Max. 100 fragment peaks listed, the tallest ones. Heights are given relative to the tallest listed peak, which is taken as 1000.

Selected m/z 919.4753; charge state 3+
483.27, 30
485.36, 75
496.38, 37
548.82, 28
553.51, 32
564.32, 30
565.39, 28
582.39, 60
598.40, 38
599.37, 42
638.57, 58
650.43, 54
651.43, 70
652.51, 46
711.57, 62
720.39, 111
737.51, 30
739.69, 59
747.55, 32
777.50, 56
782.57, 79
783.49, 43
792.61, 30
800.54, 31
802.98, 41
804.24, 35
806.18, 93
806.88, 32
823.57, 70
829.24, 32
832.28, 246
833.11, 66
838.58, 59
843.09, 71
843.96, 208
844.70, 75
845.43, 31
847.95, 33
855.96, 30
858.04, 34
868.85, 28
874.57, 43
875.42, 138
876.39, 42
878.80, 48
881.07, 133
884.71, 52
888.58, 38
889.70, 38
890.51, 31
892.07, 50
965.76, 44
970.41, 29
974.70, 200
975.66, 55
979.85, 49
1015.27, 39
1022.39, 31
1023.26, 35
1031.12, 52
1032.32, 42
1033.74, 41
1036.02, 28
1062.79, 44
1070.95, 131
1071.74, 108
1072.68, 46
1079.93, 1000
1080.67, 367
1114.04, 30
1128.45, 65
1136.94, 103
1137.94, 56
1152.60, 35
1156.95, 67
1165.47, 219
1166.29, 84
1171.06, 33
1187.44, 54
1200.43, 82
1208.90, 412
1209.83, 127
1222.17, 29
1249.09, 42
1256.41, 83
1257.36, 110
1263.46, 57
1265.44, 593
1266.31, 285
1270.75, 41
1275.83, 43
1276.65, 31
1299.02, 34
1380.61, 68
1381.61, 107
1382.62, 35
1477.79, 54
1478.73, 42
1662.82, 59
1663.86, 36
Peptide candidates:
* VQLSGNPILGDGKSDNQNHALIFYR, confident
Mass error: -0.0 ppm; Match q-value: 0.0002; Precursor neutral mass: 2755.404 Da
Ion assignments: b6-NH3 (582.39), y4 (598.40), b6 (599.37), y5 (711.57), y19^3+ (720.39), y6 (782.57), y6 isotope (783.49), y22^3+ (806.18), y14^2+ (832.28), y23^3+ (843.96), y17^2+ (974.70), y18^2+ (1031.12), y8 (1033.74), y19^2+ (1079.93), y20^2+ or b22^2+ (1136.94), y21^2+ (1165.47), y22^2+ (1208.90), y23-H2O^2+ (1256.41), y23^2+ (1265.44), y10 (1275.83), y10 isotope (1276.65), y12 (1477.79), y12 isotope (1478.73), y14 (1662.82), y14 isotope (1663.86)

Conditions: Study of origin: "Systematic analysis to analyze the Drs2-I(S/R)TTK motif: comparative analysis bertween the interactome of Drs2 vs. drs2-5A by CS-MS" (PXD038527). Taxon: Saccharomyces cerevisiae. Sample details: material: cells; treatment: DSSO crosslinking 2.5 mM; extract: GFP-Trap pull-down. The proteins were cleaved with trypsin. Instrument and fragmentation method: LTQ Orbitrap Velos, CID. Expect fragment mass errors of up to 0.5 m/z.